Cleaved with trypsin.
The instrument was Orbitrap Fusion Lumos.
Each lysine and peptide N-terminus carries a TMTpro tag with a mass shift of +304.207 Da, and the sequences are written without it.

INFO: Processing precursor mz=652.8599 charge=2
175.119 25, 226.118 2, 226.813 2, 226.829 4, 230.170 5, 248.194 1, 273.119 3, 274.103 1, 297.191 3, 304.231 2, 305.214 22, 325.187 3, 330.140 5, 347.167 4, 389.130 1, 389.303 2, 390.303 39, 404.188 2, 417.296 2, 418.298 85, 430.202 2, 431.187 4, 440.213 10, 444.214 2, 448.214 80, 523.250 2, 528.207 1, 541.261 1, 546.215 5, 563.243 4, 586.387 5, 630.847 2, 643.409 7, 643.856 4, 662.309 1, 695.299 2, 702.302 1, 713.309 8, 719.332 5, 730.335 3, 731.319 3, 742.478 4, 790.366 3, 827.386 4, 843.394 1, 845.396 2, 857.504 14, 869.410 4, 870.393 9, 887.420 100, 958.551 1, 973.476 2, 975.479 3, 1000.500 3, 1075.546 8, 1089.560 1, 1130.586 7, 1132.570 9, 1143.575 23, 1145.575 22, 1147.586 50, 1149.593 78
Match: IPAGVDTGDR
ID confidence: 0.99
Elemental formula: C49[13C]7H94N14[15N]2O19 | Calculated mass: 1303.7057 Da | Error: -0.3 ppm | Neutral mass: 1303.705 Da
Annotated peaks:
ion	m/z
y1	175.119
PAG internal	226.118
y2-NH3	273.119
DTG internal	274.103
whole tag	305.214
PAGV internal	325.187
y3-NH3	330.140
y3	347.167
DTGD internal	389.130
a1	390.303
b1	418.298
y4-H2O	430.202
y4-NH3	431.187
PAGVD internal	440.213
y9^2	444.214
y4	448.214
PAGVDT internal	541.261
y5-NH3	546.215
y5	563.243
b3	586.387
b4	643.409
parent-H2O^2	643.856
y6	662.309
y7-NH3	702.302
y7	719.332
b5	742.478
y8	790.366
b6	857.504
y9-H2O	869.410
y9-NH3	870.393
y9	887.420
b7	958.551